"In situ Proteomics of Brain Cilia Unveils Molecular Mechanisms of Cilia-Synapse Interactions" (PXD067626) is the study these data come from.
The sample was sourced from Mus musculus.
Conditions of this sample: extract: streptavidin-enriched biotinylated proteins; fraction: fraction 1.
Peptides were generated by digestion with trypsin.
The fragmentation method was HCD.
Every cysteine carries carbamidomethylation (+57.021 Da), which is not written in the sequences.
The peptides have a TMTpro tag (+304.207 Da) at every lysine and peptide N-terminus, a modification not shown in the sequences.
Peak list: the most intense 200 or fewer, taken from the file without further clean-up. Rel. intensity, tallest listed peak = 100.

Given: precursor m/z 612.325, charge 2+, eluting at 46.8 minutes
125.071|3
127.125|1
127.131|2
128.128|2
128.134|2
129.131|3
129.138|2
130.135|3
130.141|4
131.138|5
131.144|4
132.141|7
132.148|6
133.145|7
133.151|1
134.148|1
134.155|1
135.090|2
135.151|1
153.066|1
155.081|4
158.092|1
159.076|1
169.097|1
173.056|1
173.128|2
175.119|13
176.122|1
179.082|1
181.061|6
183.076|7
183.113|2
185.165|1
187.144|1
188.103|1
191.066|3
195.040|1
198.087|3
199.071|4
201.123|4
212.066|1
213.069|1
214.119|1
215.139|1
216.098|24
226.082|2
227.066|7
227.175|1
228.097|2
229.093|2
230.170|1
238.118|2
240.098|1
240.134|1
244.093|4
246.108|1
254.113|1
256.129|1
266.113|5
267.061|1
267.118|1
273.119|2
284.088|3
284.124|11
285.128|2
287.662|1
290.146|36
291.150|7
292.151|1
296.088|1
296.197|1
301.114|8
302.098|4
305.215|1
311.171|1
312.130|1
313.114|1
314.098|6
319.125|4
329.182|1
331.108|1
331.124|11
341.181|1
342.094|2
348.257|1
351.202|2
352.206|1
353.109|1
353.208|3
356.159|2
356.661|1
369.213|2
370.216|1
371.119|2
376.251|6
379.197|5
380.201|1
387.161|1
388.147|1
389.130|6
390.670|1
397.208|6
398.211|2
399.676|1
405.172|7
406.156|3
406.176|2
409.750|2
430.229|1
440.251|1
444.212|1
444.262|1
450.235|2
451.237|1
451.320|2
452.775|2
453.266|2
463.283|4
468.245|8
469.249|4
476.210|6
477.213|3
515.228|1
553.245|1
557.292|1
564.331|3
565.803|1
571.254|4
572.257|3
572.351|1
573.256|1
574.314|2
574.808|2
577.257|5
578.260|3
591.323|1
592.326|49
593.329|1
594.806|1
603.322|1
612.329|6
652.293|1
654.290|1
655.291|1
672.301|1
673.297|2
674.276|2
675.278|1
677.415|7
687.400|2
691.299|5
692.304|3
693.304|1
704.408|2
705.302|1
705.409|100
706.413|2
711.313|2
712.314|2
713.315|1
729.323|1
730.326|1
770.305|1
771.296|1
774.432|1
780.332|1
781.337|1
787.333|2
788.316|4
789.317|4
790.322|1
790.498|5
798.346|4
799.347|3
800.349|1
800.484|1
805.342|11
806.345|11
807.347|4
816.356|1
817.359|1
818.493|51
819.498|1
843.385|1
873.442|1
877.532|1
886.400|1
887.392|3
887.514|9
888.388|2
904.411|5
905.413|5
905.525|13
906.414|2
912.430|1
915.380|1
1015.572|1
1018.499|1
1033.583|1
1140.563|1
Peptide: ASELLSQDG
Confidence in the match: 99%
Runners-up: none found
Modified residues: only the fixed ones | Formula: C45[13C]7H87N11[15N]2O20 | Calculated monoisotopic mass: 1222.6366 Da | Explained intensity: 53% | Bond coverage: 7 of 8 | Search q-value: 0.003 | Protein match: Serine/threonine-protein phosphatase 2A 56 kDa regulatory subunit gamma isoform (Ppp2r5c, Q60996) | Position in protein: 515-523 | Neutral mass: 1222.635 Da | Specificity: one end was not made by the enzyme | Residues whose order the peaks leave open: D8-G9
Peak labels: reporter ion at 127.125; reporter ion at 127.131; reporter ion at 128.128; reporter ion at 128.134; reporter ion at 129.131; reporter ion at 129.138; reporter ion at 130.135; reporter ion at 130.141; reporter ion at 131.138; reporter ion at 131.144; reporter ion at 132.141; reporter ion at 132.148; reporter ion at 133.145; reporter ion at 133.151; reporter ion at 134.148; reporter ion at 134.155; reporter ion at 135.151; y2-H2O at 173.056; internal LS-CO at 173.128; internal LS-H2O at 183.113; internal SQ-CO at 188.103; y2 at 191.066; internal SQ-H2O at 198.087; internal LS at 201.123; internal SQ at 216.098; internal LL at 227.175; internal QD at 244.093; y3-H2O at 301.114; y3-NH3 at 302.098; tag ion at 305.215; internal LSQ-H2O at 311.171; internal SQD-H2O at 313.114; y3 at 319.125; internal LSQ at 329.182; internal SQD at 331.124; a1 at 348.257; b1 at 376.251; y4-H2O at 388.147; y4-NH3 at 389.130; y4 at 406.156; internal LSQD at 444.212; b2 at 463.283; a3 at 564.331; b3-H2O at 574.314; b3 at 592.326; b3 iso1 at 593.329; parent-H2O^2+ at 603.322; parent^2+ at 612.329; a4 at 677.415; b4-H2O at 687.400; b4 at 705.409; b4 iso1 at 706.413; a5 at 790.498; b5-H2O at 800.484; b5 at 818.493; b5 iso1 at 819.498; a6 at 877.532; b6-H2O at 887.514; b6 at 905.525; b7-H2O at 1015.572; b7 at 1033.583